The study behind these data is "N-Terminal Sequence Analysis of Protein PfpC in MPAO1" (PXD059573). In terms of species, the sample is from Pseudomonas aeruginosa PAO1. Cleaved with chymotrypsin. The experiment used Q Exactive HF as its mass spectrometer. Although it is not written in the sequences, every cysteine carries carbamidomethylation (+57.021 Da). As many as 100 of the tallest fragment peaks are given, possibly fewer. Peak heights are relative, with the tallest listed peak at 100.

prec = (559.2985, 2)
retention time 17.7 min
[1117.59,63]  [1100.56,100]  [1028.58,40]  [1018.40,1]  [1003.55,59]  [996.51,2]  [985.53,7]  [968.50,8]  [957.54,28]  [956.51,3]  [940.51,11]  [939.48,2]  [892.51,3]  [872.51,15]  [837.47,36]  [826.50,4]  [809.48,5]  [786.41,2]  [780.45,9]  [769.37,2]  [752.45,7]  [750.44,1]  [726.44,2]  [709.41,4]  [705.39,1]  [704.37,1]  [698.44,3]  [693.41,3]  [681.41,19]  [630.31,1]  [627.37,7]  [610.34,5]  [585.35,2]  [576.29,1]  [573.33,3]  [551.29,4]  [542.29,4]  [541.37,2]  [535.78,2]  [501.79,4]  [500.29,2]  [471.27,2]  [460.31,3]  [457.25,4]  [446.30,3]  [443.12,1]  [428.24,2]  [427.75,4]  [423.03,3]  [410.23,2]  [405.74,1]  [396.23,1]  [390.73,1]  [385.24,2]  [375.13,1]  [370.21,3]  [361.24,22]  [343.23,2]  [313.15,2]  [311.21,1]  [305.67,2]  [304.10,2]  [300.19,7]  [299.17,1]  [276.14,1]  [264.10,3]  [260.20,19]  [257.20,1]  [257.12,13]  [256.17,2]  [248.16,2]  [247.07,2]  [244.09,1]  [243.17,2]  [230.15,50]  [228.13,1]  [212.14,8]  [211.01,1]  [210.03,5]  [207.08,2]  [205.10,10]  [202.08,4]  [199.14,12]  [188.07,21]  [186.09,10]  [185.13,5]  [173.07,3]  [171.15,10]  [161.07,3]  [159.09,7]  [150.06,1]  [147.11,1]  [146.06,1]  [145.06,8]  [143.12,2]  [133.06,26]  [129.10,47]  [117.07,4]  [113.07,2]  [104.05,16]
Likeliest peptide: SGGIRRVAGMN
Confidence: 99%
Modified residues: none; Precursor mass error: +0.2 ppm; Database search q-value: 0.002; Organism: Pseudomonas aeruginosa; Order not shown by the fragments: S1-G2, I4-R5, A8-G9
Ion assignments:
mz,ion
104.05,imm(M)
117.07,a2
133.06,y1
145.06,b2
202.08,b3
247.07,y2-NH3
264.10,y2
304.10,y3-NH3
305.67,b6-NH3++
375.13,y4-NH3
390.73,b8-NH3++
427.75,b9++
471.27,b5
610.34,b6-NH3
627.37,b6
630.31,y6-NH3
698.44,a7
709.41,b7-NH3
726.44,b7
780.45,b8-NH3
786.41,y7-NH3
837.47,b9-NH3
956.51,y9-NH3
957.54,a10
968.50,b10-NH3
985.53,b10
1117.59,p